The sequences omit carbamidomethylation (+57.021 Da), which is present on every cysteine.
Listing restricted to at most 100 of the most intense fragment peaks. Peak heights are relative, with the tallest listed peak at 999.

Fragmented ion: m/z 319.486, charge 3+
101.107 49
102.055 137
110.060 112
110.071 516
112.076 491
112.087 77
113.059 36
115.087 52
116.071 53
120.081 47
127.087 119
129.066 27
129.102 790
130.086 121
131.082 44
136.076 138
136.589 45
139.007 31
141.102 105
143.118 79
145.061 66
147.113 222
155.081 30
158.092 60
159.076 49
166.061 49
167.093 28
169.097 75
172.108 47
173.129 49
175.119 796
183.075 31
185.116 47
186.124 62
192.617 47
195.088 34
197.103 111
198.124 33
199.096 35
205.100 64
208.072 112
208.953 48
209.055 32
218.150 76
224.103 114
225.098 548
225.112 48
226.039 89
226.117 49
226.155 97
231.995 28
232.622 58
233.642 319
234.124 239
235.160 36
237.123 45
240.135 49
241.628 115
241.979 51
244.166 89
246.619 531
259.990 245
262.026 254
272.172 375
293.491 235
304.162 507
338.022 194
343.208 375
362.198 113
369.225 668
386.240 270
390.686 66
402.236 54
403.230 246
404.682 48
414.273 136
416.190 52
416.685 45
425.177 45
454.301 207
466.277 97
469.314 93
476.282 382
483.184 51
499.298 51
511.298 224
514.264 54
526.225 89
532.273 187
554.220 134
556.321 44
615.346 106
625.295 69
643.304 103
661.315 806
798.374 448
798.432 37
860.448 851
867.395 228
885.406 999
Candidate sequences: {"ASHEEVER": 0.99}
Calculated monoisotopic mass: 955.4359 Da | Share of listed intensity explained: 33% | Cleavages seen: 7 of 7 | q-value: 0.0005 | Neutral mass: 955.436 Da | Order not shown by the fragments: none
Peaks accounted for: 102.06 immonium E; 110.07 immonium H; 112.09 immonium R-NH3; 131.08 a2; 158.09 y1-NH3; 159.08 b2; 175.12 y1; 304.16 y2; 390.69 y6-H2O^2+; 403.23 y3; 425.18 b4; 483.18 SHEE internal; 514.26 y4-H2O; 526.23 a5; 532.27 y4; 554.22 b5; 643.30 y5-H2O; 661.32 y5; 798.37 y6; 867.40 y7-H2O; 885.41 y7

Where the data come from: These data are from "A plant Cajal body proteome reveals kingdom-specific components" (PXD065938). The origin of the sample is Nicotiana benthamiana. Sample details: material: leaf nuclear fractions and isolated Cajal bodies; extract: fluorescence-activated sorted nuclei and particles, crosslink reversed; method: label-free, Orbitrap Exploris 480, top20 HCD; pooled peak list. The proteins underwent trypsin digestion. Fragment peaks have been charge-reduced to 1+ wherever their charge could be determined.